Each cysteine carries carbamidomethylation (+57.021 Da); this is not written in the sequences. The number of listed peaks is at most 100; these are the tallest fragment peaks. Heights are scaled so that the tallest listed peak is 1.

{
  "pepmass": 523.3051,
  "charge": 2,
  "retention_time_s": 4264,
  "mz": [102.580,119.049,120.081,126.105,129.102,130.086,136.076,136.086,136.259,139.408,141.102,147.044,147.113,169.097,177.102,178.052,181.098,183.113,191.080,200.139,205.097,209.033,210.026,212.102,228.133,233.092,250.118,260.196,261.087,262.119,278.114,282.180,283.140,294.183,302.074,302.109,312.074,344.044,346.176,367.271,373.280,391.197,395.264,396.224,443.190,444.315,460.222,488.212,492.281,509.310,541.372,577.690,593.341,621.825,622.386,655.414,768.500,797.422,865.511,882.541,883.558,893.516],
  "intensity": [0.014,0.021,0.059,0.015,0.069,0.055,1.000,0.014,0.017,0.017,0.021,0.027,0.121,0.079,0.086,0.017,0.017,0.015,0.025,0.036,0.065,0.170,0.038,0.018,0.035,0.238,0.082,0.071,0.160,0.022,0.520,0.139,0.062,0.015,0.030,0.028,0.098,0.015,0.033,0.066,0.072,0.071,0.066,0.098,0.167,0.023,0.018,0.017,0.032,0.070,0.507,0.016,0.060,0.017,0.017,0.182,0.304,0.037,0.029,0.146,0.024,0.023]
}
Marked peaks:
  147.11 y1+ +K
  260.20 y2+ +I
  373.28 y3+ +L
  444.32 y4+ +A
  541.37 y5+ +P
  655.41 y6+ +N
  768.50 y7+ +L
  882.54 y8+ +N
  278.11 b2+ +YN
  391.20 b3+ +L
  129.10 y1-H2O+
  130.09 y1-NH3+
  865.51 y8-NH3+
  261.09 b2-NH3+
  488.21 b4-NH3+
  250.12 a2+
  141.10 internal PA-CO
  169.10 internal PA
  200.14 internal NL-CO
  212.10 internal NP
  228.13 internal NL
  282.18 internal PAL
  283.14 internal NPA
  395.26 internal PALI
  396.22 internal LNPA
  136.08 Y immonium
Leading candidate: YNLNPALIK - 0.99
Modified residues: none; Formula: C49H80N12O13; Mass error: -1.1 ppm; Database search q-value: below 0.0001; Observed mass: 1044.596 Da; Stretches of unproven order: none

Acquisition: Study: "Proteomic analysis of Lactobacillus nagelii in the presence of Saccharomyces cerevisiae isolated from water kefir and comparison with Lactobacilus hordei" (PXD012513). Digest: trypsin. Acquisition: HCD on Q Exactive HF.